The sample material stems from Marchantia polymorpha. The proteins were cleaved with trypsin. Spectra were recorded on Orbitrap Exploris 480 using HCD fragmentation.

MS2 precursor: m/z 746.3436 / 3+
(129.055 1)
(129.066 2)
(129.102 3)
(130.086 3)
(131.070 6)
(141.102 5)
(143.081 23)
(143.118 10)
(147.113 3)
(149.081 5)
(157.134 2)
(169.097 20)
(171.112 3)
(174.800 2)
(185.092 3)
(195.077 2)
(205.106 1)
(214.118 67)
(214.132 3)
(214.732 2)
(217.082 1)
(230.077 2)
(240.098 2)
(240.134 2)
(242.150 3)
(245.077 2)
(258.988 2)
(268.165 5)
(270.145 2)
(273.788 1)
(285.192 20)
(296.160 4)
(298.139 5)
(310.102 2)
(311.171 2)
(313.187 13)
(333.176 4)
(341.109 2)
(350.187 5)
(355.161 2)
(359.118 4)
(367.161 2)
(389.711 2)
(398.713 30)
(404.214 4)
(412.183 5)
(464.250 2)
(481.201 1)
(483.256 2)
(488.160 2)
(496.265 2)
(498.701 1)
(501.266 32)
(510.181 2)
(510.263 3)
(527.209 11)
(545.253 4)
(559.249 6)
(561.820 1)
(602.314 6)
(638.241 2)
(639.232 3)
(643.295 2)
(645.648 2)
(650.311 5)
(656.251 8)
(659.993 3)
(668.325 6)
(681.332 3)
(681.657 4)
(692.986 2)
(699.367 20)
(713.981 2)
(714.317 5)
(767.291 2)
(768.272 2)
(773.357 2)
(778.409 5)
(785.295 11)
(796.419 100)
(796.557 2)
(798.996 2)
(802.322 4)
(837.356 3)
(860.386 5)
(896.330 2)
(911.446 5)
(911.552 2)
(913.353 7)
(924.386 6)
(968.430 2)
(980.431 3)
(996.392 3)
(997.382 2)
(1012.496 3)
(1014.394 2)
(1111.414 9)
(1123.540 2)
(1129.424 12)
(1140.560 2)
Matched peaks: 147.113 -> y1; 333.176 -> y3; 404.214 -> y4; 501.266 -> y5; 602.314 -> y6; 699.367 -> y7; 350.187 -> y7++; 796.419 -> y8; 398.713 -> y8++; 911.446 -> y9; 1012.496 -> y10; 1140.560 -> y11; 143.081 -> b2; 214.118 -> b3; 313.187 -> b4; 968.430 -> b10; 129.102 -> y1-H2O; 130.086 -> y1-NH3; 483.256 -> y5-H2O; 778.409 -> y8-H2O; 389.711 -> y8-H2O++; 285.192 -> a4; 129.066 -> int AG; 141.102 -> int PA-CO; 143.118 -> int AV-CO; 169.097 -> int PA; 171.112 -> int AV; 217.082 -> int TD; 230.077 -> int ND; 242.150 -> int AAV; 245.077 -> int DE; 268.165 -> int AVP; 270.145 -> int TPA; 296.160 -> int PPT; 298.139 -> int PAE; 341.109 -> int END-H2O; 355.161 -> int PAGE; 359.118 -> int END; 412.183 -> int PAEN; 464.250 -> int PPTPA; 488.160 -> int ENDE; 527.209 -> int PAEND; 656.251 -> int PAENDE
Proposed peptide: AAAVPAENDEEQTDPPTPAGEK
How sure: 0.99
Other candidates: none
Elemental formula: C93H145N25O39
Calculated monoisotopic mass: 2236.0131 Da
Precursor error: -1.9 ppm
Matched intensity: 71%
Bonds covered: 14 of 21
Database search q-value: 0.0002
Species: Marchantia polymorpha
Precursor neutral mass: 2236.009 Da
Residues the ladder does not order: P5-E10, G20-E21